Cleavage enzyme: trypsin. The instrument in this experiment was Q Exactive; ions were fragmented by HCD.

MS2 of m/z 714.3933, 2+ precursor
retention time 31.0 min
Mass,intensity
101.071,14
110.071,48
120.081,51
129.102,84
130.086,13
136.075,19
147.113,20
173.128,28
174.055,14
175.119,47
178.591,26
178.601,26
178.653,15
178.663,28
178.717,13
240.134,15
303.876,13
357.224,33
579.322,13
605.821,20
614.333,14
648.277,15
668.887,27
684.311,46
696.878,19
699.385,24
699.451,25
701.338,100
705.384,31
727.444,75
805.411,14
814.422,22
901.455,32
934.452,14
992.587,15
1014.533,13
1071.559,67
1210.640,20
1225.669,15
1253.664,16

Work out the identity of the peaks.
173.128 is a2, 175.119 is y1, 357.224 is b3, 605.821 is y11-NH3++, 614.333 is y11++, 684.311 is y6-NH3, 699.451 is a7, 701.338 is y6, 705.384 is precursor-H2O++, 727.444 is b7, 814.422 is y7, 901.455 is y8, 992.587 is b10, 1014.533 is y9, 1071.559 is y10, 1210.640 is y11-NH3, 1225.669 is a12, 1253.664 is b12

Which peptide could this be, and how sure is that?
1) SIRGLSLPPAC[+57.0215]TR 99%

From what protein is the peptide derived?
Creatine kinase S-type, mitochondrial (CKMT2, P17540), residues 170 to 182; the same sequence is also encoded elsewhere (other genes: 1).